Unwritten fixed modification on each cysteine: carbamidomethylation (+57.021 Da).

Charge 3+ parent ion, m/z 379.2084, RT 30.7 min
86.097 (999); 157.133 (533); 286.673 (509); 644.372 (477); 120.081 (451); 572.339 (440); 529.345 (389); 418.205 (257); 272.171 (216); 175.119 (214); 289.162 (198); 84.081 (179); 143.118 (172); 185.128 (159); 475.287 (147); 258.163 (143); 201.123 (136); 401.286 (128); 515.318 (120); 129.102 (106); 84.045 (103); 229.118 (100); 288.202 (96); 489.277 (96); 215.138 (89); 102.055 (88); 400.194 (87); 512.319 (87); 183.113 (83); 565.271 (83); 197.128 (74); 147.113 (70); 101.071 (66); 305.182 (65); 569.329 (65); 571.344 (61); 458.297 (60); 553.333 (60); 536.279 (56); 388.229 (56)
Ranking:
  KLVETFENR (0.99)
Chemical formula: C50H82N14O16
Monoisotopic mass: 1134.6033 Da
Precursor error: +0.0 ppm
Matched intensity: 37%
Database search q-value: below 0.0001
Protein match: Primosomal protein (RAM_04410, A0A9R0U695)
Annotated peaks: 175.119: y1; 289.162: y2; 418.205: y3; 565.271: y4; 571.344: b5; 400.194: y3-H2O; 553.333: b5-H2O; 84.045: E-H2O immonium; 84.081: K-NH3 immonium; 86.097: L/I immonium; 102.055: E immonium; 120.081: F immonium

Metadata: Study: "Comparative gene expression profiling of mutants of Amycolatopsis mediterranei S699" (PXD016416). Sampled organism(s): Amycolatopsis mediterranei S699. Recorded for this sample: material: cells. The sample was digested using trypsin. The measurements were made on Q Exactive.